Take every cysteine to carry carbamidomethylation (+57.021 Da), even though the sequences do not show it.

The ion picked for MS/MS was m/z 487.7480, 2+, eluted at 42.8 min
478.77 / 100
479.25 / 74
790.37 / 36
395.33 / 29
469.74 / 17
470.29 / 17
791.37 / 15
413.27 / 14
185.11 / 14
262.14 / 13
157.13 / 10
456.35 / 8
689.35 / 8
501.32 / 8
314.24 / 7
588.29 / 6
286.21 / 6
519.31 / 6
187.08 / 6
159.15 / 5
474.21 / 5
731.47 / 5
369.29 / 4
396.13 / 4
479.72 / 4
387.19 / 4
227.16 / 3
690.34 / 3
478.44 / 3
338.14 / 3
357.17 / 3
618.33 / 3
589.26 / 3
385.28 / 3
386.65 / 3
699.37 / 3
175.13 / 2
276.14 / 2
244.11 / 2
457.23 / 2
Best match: ALTTSYYR (confidence 99%)
Modified residues: none
Elemental formula: C44H67N11O14
Monoisotopic mass: 973.4869 Da
Error: -5.6 ppm
Cleavages seen: 6 of 7
Organism: Prymnesium parvum
Measured neutral mass: 973.481 Da
Peak labels:
478.77 / 100 [precursor-H2O++]
479.25 / 74 [none]
790.37 / 36 [y6]
395.33 / 29 [none]
469.74 / 17 [none]
470.29 / 17 [none]
791.37 / 15 [y6 isotope]
413.27 / 14 [none]
185.11 / 14 [b2]
262.14 / 13 [none]
157.13 / 10 [a2 or y1-H2O]
456.35 / 8 [b5-H2O]
689.35 / 8 [y5]
501.32 / 8 [y3]
314.24 / 7 [none]
588.29 / 6 [y4]
286.21 / 6 [b3]
519.31 / 6 [none]
187.08 / 6 [none]
159.15 / 5 [none]
474.21 / 5 [b5]
731.47 / 5 [none]
369.29 / 4 [b4-H2O]
396.13 / 4 [none]
479.72 / 4 [none]
387.19 / 4 [b4]
227.16 / 3 [none]
690.34 / 3 [y5 isotope]
478.44 / 3 [none]
338.14 / 3 [y2]
357.17 / 3 [none]
618.33 / 3 [none]
589.26 / 3 [y4 isotope]
385.28 / 3 [none]
386.65 / 3 [none]
699.37 / 3 [none]
175.13 / 2 [y1]
276.14 / 2 [none]
244.11 / 2 [none]
457.23 / 2 [b5-H2O isotope]

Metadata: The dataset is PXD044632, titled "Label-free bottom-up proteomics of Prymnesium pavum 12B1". Sample source (organism): Prymnesium parvum. The digesting enzyme was trypsin. Spectra from Orbitrap Fusion, fragmentation method CID. The fragment scans are low resolution (about ±0.5 m/z).